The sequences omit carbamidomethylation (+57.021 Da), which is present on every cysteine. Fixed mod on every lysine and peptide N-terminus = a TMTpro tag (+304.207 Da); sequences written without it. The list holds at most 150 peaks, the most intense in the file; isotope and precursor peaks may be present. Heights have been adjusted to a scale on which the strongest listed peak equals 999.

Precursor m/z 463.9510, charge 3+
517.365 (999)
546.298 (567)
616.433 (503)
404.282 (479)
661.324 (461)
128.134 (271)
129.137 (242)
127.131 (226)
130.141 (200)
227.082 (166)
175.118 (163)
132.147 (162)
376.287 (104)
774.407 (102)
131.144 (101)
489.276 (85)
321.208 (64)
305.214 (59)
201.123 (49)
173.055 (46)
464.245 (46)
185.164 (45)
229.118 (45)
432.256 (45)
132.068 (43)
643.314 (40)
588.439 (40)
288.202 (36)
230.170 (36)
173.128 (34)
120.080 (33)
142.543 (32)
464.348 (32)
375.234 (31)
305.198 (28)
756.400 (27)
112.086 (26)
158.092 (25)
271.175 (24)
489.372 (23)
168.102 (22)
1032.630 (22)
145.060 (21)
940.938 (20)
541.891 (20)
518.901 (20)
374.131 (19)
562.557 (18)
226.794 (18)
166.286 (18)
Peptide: VLVIDGGGSLR
How sure: almost certain, 99%
Mods: only the fixed ones
Molecular formula: C55[13C]7H109N15[15N]2O18
Error: -0.0 ppm
Explained intensity: 88%
Cleavages seen: 10 of 10
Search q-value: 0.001
Neutral mass: 1388.831 Da
Peaks accounted for: y1 175.118 | y2 288.202 | y3 375.234 | y4 432.256 | y5 489.276 | y6 546.298 | y7 661.324 | y8 774.407 | b1 404.282 | b2 517.365 | b3 616.433 | y1-NH3 158.092 | y2-NH3 271.175 | y7-H2O 643.314 | y8-H2O 756.400 | a1 376.287 | a2 489.372 | a3 588.439 | internal-GS 145.060 | internal-DG 173.055 | internal-SL-CO 173.128 | internal-SL 201.123 | internal-ID 229.118 | R-NH3 immonium 112.086 | cleaved tag 305.214 | reporter 127.131 | reporter 128.134 | reporter 129.137 | reporter 130.141 | reporter 131.144 | reporter 132.147

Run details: Digestion enzyme: trypsin. Recorded on Orbitrap Exploris 480. Where isotope peaks gave a fragment's charge, it was converted to its singly charged m/z.